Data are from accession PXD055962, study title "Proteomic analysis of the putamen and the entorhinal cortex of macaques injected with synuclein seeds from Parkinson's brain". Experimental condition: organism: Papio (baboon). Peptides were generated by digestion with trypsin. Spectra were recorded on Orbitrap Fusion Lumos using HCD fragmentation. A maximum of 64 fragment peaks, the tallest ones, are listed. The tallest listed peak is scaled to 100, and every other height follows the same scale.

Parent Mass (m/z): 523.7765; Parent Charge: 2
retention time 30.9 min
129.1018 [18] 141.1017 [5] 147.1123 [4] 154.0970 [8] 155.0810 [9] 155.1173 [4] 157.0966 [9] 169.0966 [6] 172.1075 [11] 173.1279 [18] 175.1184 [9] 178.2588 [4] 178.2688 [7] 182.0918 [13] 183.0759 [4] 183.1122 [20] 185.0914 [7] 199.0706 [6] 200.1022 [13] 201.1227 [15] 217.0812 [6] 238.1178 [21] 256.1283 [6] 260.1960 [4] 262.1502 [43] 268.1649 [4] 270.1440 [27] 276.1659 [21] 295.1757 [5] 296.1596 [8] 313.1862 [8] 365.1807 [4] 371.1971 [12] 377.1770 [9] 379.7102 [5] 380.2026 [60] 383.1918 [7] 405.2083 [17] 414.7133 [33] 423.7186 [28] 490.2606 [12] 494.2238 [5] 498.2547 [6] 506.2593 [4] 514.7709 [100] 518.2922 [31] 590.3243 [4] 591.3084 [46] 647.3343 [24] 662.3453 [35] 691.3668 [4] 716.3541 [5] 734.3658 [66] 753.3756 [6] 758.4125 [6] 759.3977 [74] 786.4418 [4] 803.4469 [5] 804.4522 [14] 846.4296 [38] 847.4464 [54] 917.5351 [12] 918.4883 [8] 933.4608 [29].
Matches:
1. QALSEIETR	99%
Elemental formula: C43H75N13O17
Error: -1.9 ppm
Explained intensity: 37%
Bond coverage: 8 of 8
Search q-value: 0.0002
Precursor neutral mass: 1045.538 Da
Peak identities:
ion	m/z
p-H2O²⁺	514.7709
y6	734.3658
y7	847.4464
y4	518.2922
y5	647.3343
y2	276.1659
y3	405.2083
b2-H2O	182.0918
b2	200.1022
a2	172.1075
y1	175.1184
b3-NH3	296.1596
y8	918.4883
b3	313.1862
b4-NH3	383.1918
b7-H2O	753.3756
y6-H2O	716.3541
b3-H2O	295.1757
b2-NH3	183.0759